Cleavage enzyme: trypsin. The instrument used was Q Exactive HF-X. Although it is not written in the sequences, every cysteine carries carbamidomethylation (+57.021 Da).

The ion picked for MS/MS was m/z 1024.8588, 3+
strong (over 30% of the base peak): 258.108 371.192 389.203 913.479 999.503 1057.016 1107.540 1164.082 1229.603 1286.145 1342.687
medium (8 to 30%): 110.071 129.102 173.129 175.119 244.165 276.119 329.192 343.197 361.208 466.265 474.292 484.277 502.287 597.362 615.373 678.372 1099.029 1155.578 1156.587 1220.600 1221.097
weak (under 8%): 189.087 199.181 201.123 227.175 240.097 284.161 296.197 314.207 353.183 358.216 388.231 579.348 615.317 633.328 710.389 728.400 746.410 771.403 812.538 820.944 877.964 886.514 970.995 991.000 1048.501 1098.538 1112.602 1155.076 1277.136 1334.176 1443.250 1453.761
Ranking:
  STSIIIMLTDGDANVGESRPEKIQENVR: secure
Modified residues: none
Elemental formula: C128H218N38O47S
Theoretical neutral mass: 3071.5557 Da
Precursor error: -0.4 ppm
Measured neutral mass: 3071.555 Da
Labelled peaks:
* 175.119 = y1
* 388.231 = y3
* 886.514 = y7
* 1112.602 = y9
* 678.372 = y11(2+)
* 771.403 = y13(2+)
* 820.944 = y14(2+)
* 877.964 = y15(2+)
* 913.479 = y16(2+)
* 970.995 = y17(2+)
* 999.503 = y18(2+)
* 1057.016 = y19(2+)
* 1107.540 = y20(2+)
* 1164.082 = y21(2+)
* 1229.603 = y22(2+)
* 1286.145 = y23(2+)
* 1342.687 = y24(2+)
* 189.087 = b2
* 276.119 = b3
* 389.203 = b4
* 502.287 = b5
* 615.373 = b6
* 746.410 = b7
* 1048.501 = y19-NH3(2+)
* 1098.538 = y20-H2O(2+)
* 1099.029 = y20-NH3(2+)
* 1155.076 = y21-H2O(2+)
* 1155.578 = y21-NH3(2+)
* 1220.600 = y22-H2O(2+)
* 1221.097 = y22-NH3(2+)
* 1277.136 = y23-H2O(2+)
* 258.108 = b3-H2O
* 371.192 = b4-H2O
* 484.277 = b5-H2O
* 597.362 = b6-H2O
* 728.400 = b7-H2O
* 1334.176 = b25-H2O(2+)
* 361.208 = a4
* 474.292 = a5
* 173.129 = internal-SI-CO
* 199.181 = internal-II-CO
* 201.123 = internal-SI
* 227.175 = internal-II
* 296.197 = internal-SII-H2O
* 314.207 = internal-SII
* 358.216 = internal-IIM